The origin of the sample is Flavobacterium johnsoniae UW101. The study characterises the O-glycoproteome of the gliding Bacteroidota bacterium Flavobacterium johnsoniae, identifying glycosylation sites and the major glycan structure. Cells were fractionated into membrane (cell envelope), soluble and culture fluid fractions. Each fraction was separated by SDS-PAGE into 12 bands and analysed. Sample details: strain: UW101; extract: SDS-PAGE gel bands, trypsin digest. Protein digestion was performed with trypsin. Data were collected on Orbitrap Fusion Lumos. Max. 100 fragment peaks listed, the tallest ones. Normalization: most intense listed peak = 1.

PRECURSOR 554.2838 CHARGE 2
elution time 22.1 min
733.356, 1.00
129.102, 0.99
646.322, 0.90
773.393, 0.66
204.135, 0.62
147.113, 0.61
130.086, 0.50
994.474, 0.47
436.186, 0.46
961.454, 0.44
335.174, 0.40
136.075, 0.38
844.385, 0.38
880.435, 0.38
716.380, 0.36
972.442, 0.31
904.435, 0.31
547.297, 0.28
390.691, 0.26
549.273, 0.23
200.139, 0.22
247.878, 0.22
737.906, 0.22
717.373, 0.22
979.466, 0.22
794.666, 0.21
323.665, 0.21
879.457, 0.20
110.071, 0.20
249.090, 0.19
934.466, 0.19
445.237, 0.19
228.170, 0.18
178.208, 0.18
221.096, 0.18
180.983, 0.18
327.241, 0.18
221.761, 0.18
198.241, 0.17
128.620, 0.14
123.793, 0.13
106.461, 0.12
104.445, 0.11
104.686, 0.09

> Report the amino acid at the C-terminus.
It is lysine (K).

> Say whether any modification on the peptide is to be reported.
Modifications to report: none.

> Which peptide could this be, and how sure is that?
LNYRPEMGK - 0.99

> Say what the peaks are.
{"129.102": "y1-H2O+", "773.393": "b6+", "204.135": "y2+", "147.113": "y1+", "130.086": "y1-NH3+", "994.474": "y8+", "961.454": "b8+", "335.174": "y3+", "136.075": "imm(Y)", "880.435": "y7+", "904.435": "b7+", "547.297": "b4+", "200.139": "a2+", "717.373": "y6+"}
Probably mixed in: M(+15.99)TQSPLC(+57.02)EK, charge 2, m/z 555.25; its peaks: b2+ 249.090, y3+ 436.186, y4+ 549.273, y5+ 646.322, y6+ 733.356